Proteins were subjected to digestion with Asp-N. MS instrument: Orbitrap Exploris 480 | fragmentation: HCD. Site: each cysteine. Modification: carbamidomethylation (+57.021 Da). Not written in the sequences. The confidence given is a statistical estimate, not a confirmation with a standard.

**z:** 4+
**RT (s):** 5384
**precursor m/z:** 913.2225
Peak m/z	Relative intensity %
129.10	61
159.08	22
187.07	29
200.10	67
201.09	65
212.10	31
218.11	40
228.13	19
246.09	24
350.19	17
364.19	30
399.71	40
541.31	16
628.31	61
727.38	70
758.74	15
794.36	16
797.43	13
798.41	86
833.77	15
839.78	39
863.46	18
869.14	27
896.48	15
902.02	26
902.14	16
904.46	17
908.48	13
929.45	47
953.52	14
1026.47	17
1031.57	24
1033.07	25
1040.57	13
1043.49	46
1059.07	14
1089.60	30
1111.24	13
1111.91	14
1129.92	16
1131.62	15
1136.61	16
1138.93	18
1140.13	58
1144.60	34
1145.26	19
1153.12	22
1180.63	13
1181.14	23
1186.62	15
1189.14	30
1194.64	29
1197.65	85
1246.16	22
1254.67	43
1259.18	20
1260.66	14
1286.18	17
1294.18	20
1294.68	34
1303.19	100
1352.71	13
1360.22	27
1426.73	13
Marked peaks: 1426.73 -> y25++ | 187.07 -> b2 +DA | 628.31 -> b6 | 727.38 -> b7 +V | 364.19 -> b7++ | 798.41 -> b8 +A | 399.71 -> b8++ | 929.45 -> b9 +M | 1043.49 -> b10 +N | 1352.71 -> y24-NH3++ | 1026.47 -> b10-NH3 | 159.08 -> a2
Likeliest peptide: DAAKNQVAMNPTNTIFDAKRLIGRKFEDATVQS
Estimated confidence: low
Neutral mass: 3648.861 Da